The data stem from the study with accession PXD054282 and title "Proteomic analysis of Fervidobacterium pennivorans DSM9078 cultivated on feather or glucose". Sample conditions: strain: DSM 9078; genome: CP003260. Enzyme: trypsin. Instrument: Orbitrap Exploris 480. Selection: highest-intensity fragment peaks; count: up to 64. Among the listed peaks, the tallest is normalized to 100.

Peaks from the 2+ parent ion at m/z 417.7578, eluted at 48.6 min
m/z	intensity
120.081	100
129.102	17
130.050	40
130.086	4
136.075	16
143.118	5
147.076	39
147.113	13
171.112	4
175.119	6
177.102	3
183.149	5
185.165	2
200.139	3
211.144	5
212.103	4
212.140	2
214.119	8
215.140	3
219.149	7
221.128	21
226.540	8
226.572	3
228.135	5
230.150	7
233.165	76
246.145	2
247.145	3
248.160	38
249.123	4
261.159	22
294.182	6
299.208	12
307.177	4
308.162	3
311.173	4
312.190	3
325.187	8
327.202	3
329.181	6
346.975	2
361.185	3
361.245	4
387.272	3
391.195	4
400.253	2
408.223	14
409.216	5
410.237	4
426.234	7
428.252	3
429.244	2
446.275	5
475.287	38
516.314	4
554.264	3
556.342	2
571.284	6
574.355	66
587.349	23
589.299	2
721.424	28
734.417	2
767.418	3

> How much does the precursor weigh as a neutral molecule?
The value is 833.501 Da, the product of (m/z − 1.00728) and 2.

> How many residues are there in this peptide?
8 residues.

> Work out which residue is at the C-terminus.
K = lysine.

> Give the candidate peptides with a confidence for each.
LFVGGITK
P(correct): 99%

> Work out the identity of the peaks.
120.081 = Imm-F; 129.102 = y1-H2O; 130.086 = y1-NH3; 143.118 = internal-GI-CO; 147.113 = y1; 171.112 = internal-GI; 214.119 = internal-VGG; 215.140 = internal-IT; 219.149 = internal-FV-CO; 228.135 = internal-GGI; 230.150 = y2-H2O; 233.165 = a2; 247.145 = internal-FV; 248.160 = y2; 261.159 = b2; 327.202 = internal-VGGI; 329.181 = internal-GGIT; 361.185 = internal-FVGG; 361.245 = y3; 400.253 = y4-H2O; 475.287 = y5; 556.342 = y6-H2O; 574.355 = y6; 587.349 = b6; 721.424 = y7

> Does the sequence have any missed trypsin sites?
None.

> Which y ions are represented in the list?
y1, y2, y3, y5, y6 and y7.